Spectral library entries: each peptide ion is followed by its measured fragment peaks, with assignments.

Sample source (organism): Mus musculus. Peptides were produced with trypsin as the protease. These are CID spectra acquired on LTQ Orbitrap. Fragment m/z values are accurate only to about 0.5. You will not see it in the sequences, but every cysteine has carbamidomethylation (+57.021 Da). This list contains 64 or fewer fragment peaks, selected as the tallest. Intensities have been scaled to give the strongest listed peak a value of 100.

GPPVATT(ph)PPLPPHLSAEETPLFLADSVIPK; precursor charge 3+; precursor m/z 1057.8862
(504.99,5),
(543.38,6) <y(5)>,
(588.27,15),
(869.37,7),
(876.89,5),
(893.86,7),
(895.64,6),
(907.63,6),
(918.59,6),
(920.10,5),
(928.94,6),
(956.33,8),
(968.78,5),
(977.73,11),
(978.35,5),
(984.16,5) <y(18)++>,
(985.17,8),
(989.72,5) <y(9)>,
(995.67,6),
(1006.78,13) <y(28)+++>,
(1011.30,13) <b(10)>,
(1019.53,26),
(1020.72,6),
(1028.06,5),
(1033.03,5),
(1039.39,12),
(1072.83,5),
(1080.04,10),
(1081.02,25) <y(20)++>,
(1081.79,10),
(1083.21,9) <b(21)-H2O++>,
(1105.49,8),
(1107.69,5) <b(12)-H3PO4>,
(1113.29,12),
(1163.76,8),
(1186.41,12) <y(22)++>,
(1199.69,48) <y(11)>,
(1200.83,8) <y(11) isotope>,
(1225.78,24) <y(23)-H2O++>,
(1234.60,100) <y(23)++>,
(1235.28,52),
(1267.28,11),
(1269.54,9),
(1300.75,15) <y(12)>,
(1316.32,8) <y(24)-H2O++>,
(1325.48,10) <y(24)++>,
(1327.06,6) <y(25)-H3PO4++>,
(1362.39,7) <y(26)-H3PO4++>,
(1376.12,18) <y(25)++>,
(1405.11,10),
(1407.67,14),
(1411.34,19) <y(26)++>,
(1416.24,8) <b(28)-H3PO4++>,
(1429.74,8) <y(13)>,
(1437.71,5) <b(14)-H2O>,
(1456.18,15),
(1464.70,6),
(1465.35,8),
(1481.14,18),
(1500.37,6) <y(28)-H2O++>,
(1509.54,27) <y(28)++>,
(1558.80,8) <y(14)>,
(1716.65,6),
(1926.54,5)
ID confidence: strong, 85%
Next best: GPPVAT(ph)TPPLPPHLSAEETPLFLADSVIPK, very weak, 10%